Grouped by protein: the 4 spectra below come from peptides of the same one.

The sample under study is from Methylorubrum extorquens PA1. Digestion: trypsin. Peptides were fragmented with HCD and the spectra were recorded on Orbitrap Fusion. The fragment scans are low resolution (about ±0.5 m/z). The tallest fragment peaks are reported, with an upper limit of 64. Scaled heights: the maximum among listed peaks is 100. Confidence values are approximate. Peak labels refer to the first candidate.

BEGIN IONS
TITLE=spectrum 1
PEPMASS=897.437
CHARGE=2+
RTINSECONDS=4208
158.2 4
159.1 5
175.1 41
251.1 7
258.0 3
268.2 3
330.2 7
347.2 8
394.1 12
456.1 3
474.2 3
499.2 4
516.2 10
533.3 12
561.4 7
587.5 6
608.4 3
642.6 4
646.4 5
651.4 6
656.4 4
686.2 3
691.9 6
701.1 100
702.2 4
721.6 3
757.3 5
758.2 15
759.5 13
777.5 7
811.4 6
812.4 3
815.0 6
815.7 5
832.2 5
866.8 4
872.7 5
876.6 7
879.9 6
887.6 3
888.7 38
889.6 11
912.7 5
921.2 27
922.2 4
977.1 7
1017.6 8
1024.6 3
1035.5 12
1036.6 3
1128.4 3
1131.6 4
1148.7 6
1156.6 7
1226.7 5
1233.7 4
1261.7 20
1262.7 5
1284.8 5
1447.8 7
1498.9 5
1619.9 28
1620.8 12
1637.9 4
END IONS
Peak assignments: 175.1 -> y1 +R, 347.2 -> y3 +GD, 533.3 -> y4 +W, 646.4 -> y5 +I, 759.5 -> y6 +L, 587.5 -> y9^2 +REE, 651.4 -> y10^2 +Q, 701.1 -> y11^2 +V, 758.2 -> y12^2 +D, 832.2 -> y13^2 +F, 394.1 -> b3 +MFD, 777.5 -> b6 +VQR, 1035.5 -> b8 +EE, 1148.7 -> b9 +L, 1261.7 -> b10 +I, 1447.8 -> b11 +W, 1619.9 -> b13 +GD, 158.2 -> y1-NH3, 330.2 -> y3-NH3, 516.2 -> y4-NH3, 1156.6 -> y9-NH3, 691.9 -> y11-H2O^2, 1498.9 -> y12-NH3, 1131.6 -> b9-NH3, 251.1 -> a2, 1233.7 -> a10, 888.7 -> parent-H2O^2, 159.1 -> W immonium, 1036.6 -> b8 13C, 1262.7 -> b10 13C, 1620.8 -> b13 13C
Putative peptide: MFDVQREELIWGDR (prob. 99%)

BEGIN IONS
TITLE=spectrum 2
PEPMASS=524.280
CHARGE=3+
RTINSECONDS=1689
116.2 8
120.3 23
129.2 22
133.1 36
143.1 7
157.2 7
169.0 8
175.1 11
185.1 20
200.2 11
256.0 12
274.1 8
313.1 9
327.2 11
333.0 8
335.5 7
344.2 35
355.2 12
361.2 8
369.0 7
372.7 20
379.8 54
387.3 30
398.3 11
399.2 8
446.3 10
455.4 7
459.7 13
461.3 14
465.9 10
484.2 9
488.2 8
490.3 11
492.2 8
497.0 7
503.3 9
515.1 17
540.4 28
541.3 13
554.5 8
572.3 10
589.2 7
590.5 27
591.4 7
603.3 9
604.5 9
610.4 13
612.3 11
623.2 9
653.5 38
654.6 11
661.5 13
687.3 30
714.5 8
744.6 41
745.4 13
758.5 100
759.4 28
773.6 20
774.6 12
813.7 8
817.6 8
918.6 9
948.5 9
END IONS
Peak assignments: 461.3 -> y4, 590.5 -> y5 +E, 661.5 -> y6 +A, 758.5 -> y7 +P, 379.8 -> y7^2, 918.6 -> y8 +C(cam), 459.7 -> y8^2, 200.2 -> b2 +AK, 398.3 -> b4 +VV, 540.4 -> b6 +AA, 653.5 -> b7 +L, 813.7 -> b8 +C(cam), 129.2 -> y1-H2O, 387.3 -> y3-NH3, 541.3 -> b6 13C, 591.4 -> y5 13C, 654.6 -> b7 13C, 759.4 -> y7 13C
Putative peptide: AKVVAALC(cam)PAEGEQK (prob. 99%)

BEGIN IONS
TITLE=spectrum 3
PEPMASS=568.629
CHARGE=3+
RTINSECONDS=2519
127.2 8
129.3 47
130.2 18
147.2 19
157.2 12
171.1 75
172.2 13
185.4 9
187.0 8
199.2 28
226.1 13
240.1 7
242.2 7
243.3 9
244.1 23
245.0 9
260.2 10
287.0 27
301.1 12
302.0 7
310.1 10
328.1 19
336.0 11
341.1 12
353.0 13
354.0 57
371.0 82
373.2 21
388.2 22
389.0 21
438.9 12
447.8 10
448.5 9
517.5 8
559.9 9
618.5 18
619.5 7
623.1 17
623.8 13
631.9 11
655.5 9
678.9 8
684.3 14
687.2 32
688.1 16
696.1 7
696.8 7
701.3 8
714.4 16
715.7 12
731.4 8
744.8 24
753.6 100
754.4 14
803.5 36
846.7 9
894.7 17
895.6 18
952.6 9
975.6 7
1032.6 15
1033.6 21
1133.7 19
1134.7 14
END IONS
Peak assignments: 147.2 -> y1 +K, 260.2 -> y2 +L, 517.5 -> y4 +EK, 618.5 -> y5 +T, 731.4 -> y6 +L, 846.7 -> y7 +D, 975.6 -> y8 +E, 1032.6 -> y9 +G, 1133.7 -> y10 +T, 631.9 -> y11^2 +E, 696.1 -> y12^2 +Q, 753.6 -> y13^2 +D, 199.2 -> b2 +VV, 129.3 -> y1-H2O, 242.2 -> y2-H2O, 171.1 -> a2, 619.5 -> y5 13C, 1134.7 -> y10 13C
Putative peptide: VVDQETGEDLTEKLK (prob. 99%)

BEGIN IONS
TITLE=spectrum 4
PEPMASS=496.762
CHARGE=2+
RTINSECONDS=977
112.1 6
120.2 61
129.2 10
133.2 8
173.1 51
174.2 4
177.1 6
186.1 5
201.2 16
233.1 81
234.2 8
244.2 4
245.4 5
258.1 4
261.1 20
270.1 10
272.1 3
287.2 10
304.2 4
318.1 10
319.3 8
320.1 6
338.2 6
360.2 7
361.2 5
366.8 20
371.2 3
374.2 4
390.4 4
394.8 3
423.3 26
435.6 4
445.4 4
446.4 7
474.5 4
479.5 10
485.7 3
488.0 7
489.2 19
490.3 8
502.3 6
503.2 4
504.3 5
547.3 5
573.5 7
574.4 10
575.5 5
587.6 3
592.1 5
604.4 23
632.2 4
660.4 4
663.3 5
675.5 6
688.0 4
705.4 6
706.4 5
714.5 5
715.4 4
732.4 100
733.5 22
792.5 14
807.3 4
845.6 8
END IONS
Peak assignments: 360.2 -> y3 +RGK, 489.2 -> y4 +E, 604.4 -> y5 +D, 675.5 -> y6 +A, 732.4 -> y7 +G, 366.8 -> y7^2, 845.6 -> y8 +L, 423.3 -> y8^2, 261.1 -> b2 +FL, 318.1 -> b3 +G, 504.3 -> b5 +AD, 129.2 -> y1-H2O, 186.1 -> y2-H2O, 371.2 -> b4-H2O, 233.1 -> a2, 490.3 -> y4 13C, 733.5 -> y7 13C
Putative peptide: FLGADERGK (prob. 99%)

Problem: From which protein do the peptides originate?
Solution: Polyribonucleotide nucleotidyltransferase (pnp, A9W8P8).

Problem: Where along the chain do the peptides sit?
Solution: MFDVQREELIWGDR (1-14), AKVVAALCPAEGEQK (274-288), FLGADERGK (677-685), VVDQETGEDLTEKLK (692-706).

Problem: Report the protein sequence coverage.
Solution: 53 out of 745 residues (7%).